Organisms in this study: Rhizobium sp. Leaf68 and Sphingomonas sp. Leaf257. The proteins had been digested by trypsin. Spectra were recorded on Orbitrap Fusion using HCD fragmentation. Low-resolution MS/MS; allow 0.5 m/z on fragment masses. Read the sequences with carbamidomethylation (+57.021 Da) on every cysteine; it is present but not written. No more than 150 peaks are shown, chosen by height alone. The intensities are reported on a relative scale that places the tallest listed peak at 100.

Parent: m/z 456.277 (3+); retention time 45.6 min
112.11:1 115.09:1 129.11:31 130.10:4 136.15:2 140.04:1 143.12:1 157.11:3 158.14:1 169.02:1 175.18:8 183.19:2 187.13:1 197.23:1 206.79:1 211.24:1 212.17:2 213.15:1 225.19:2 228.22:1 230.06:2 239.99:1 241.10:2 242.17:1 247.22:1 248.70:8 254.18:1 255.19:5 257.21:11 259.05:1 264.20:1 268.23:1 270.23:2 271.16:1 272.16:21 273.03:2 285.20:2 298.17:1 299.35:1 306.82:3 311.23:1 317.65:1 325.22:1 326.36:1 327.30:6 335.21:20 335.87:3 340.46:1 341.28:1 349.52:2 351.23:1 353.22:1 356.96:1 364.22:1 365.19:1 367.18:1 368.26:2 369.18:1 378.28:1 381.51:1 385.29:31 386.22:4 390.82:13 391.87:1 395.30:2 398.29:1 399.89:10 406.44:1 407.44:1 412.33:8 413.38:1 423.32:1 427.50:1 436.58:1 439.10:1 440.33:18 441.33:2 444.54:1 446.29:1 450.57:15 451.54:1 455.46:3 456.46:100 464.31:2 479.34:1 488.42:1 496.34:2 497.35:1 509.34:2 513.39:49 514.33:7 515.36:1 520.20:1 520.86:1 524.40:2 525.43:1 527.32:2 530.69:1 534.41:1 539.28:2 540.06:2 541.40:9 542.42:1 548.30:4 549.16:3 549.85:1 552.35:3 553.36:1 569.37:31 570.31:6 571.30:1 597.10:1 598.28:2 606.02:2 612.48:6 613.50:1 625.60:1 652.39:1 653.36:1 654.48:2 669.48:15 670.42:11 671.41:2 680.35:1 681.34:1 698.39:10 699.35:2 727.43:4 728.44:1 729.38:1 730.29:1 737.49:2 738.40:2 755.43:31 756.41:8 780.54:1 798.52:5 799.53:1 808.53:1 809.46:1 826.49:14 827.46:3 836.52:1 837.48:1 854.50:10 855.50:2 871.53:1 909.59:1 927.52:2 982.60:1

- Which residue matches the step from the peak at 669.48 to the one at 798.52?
  The residue matching the gap of 129.04 is glutamate (E), residue mass 129.04.

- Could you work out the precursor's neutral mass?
  Mass (neutral) 1365.809 Da, computed as (m/z − 1.00728) × 3.

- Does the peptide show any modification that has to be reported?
  No.

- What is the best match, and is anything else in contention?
  RLGIEEGVKLPR (prob. 99%)

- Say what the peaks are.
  {"129.11": "a1", "175.18": "y1", "255.19": "y2-NH3", "257.21": "y4^2", "270.23": "b2", "272.16": "y2", "327.30": "b3", "335.21": "y6^2", "385.29": "y3", "386.22": "y3 isotope", "390.82": "y7-H2O^2", "399.89": "y7^2", "412.33": "a4", "423.32": "b4-NH3", "440.33": "b4", "441.33": "b4 isotope", "450.57": "precursor-H2O^3", "464.31": "y8^2", "513.39": "y4", "514.33": "y4 isotope", "520.86": "y9^2", "541.40": "a5", "552.35": "b5-NH3", "553.36": "b5-NH3 isotope", "569.37": "b5", "570.31": "b5 isotope", "612.48": "y5", "613.50": "y5 isotope", "669.48": "y6", "698.39": "b6", "699.35": "b6 isotope", "755.43": "b7", "756.41": "b7 isotope", "798.52": "y7", "799.53": "y7 isotope", "854.50": "b8", "855.50": "b8 isotope", "927.52": "y8", "982.60": "b9"}

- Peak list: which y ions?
  y1, y2, y3, y4, y5, y6, y7, y8 and y9.